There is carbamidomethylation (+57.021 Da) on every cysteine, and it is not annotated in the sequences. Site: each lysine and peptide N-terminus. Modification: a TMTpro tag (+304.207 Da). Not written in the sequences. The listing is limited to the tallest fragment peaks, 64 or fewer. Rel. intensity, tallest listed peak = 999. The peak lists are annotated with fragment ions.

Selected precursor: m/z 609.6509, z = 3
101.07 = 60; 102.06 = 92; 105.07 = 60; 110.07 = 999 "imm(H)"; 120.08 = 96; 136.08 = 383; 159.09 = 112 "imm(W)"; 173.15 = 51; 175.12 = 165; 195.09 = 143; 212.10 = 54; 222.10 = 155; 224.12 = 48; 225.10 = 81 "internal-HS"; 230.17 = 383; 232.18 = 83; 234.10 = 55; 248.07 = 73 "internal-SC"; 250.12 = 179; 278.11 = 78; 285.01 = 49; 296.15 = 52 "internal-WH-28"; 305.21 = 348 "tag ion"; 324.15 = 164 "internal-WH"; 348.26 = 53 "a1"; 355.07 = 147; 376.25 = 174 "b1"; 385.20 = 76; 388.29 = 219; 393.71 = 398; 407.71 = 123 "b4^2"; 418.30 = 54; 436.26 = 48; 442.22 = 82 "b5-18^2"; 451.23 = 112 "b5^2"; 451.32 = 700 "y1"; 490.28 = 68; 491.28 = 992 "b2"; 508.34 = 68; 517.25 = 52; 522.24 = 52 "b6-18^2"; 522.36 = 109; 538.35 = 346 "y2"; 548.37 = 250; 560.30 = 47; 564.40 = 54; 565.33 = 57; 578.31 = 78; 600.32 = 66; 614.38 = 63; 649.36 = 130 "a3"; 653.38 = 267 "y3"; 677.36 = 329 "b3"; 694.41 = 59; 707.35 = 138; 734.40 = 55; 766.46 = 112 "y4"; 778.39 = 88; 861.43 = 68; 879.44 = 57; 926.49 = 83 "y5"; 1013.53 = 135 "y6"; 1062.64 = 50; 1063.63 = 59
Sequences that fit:
#1 ADWHSCLDSK [0.99]
Calculated monoisotopic mass: 1825.9278 Da | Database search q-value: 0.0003 | Precursor neutral mass: 1825.931 Da | Residues the ladder does not order: none

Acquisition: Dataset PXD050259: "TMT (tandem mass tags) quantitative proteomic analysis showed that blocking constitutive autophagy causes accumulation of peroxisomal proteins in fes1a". Organism: Arabidopsis thaliana. Nine-day-old seedlings were lysed in SDT buffer, digested with trypsin by FASP, and 100 µg peptides per sample were TMT-labelled. The pooled peptides were fractionated and analysed by LC-MS/MS on a Q Exactive HF. Sample details: material: seedlings; medium: MS solid medium. The proteins had been digested by trypsin. Run on Q Exactive HF, fragmented with HCD.